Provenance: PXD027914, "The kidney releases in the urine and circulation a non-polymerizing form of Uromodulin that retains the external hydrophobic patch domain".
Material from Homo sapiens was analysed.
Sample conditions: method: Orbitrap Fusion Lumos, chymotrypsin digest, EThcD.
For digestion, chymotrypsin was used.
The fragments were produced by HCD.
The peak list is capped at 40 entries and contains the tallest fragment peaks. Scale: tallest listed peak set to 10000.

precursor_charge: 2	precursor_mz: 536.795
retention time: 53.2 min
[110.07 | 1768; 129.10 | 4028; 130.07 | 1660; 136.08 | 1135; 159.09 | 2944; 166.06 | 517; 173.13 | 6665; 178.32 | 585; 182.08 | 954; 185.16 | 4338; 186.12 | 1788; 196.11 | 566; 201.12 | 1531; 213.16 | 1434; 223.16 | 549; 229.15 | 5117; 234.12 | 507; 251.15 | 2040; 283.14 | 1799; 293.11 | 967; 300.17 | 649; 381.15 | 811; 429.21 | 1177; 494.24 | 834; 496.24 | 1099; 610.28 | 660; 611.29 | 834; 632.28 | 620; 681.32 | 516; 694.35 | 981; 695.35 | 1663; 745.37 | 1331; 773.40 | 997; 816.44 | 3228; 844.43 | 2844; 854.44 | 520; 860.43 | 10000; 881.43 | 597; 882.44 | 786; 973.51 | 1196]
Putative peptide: VLSADRCVPL (99%)
Mods: none; Elemental formula: C46H81N13O14S; Backbone bonds with an ion: 5 of 9; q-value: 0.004; From protein: IgGFc-binding protein (FCGBP, Q9Y6R7); Protein's organism: Homo sapiens; Neutral mass: 1071.575 Da; Residues whose order the peaks leave open: A4-C7, P9-L10
Fragment ions:
229.15 y(2)
773.40 y(7)
860.43 y(8)
973.51 y(9)
213.16 b(2)
745.37 b(7)
844.43 b(8)
185.16 a(2)
816.44 a(8)